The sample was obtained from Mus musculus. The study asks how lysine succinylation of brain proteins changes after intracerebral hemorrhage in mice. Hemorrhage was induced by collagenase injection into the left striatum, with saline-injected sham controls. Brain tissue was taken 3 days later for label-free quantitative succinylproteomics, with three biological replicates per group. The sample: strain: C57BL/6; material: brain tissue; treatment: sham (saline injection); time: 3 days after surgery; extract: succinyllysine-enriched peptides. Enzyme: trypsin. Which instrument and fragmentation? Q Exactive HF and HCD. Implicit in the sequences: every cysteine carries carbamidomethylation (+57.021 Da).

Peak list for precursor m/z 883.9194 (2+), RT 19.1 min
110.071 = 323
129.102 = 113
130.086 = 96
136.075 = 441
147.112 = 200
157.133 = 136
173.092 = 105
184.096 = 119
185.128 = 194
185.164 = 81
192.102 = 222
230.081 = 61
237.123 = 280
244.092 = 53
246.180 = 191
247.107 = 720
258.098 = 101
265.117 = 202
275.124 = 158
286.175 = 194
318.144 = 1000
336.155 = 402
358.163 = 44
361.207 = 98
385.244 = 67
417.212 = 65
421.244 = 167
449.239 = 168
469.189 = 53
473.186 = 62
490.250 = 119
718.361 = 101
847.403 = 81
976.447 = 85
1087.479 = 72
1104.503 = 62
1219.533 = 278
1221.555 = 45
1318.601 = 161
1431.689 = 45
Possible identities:
* YTALVDQEEK(+100.02)EDVK - 0.99
PTMs: succinylation on K10
Bonds covered: 12 of 13
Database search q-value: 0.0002
Source protein: ATP synthase peripheral stalk subunit d, mitochondrial (Atp5pd, Q9DCX2)
Species: Mus musculus
Measured neutral mass: 1765.824 Da
Residues the ladder does not order: Y1-T2
Labelled peaks: {"y1-H2O": 129.102, "y1-NH3": 130.086, "immonium Y": 136.075, "y1": 147.112, "int(AL-CO)": 157.133, "int(TA)": 173.092, "int(AL)": 185.128, "a2": 237.123, "int(DQ)": 244.092, "y2": 246.180, "b2-H2O": 247.107, "b2": 265.117, "int(TAL)": 286.175, "b3-H2O": 318.144, "b3": 336.155, "int(EK(+100.02))": 358.163, "y3": 361.207, "int(TALV)": 385.244, "a4": 421.244, "b4": 449.239, "int(K(+100.02)ED)": 473.186, "y4": 490.250, "y5": 718.361, "y6": 847.403, "y7": 976.447, "y8-NH3": 1087.479, "y8": 1104.503, "y9": 1219.533, "y10": 1318.601, "y11": 1431.689}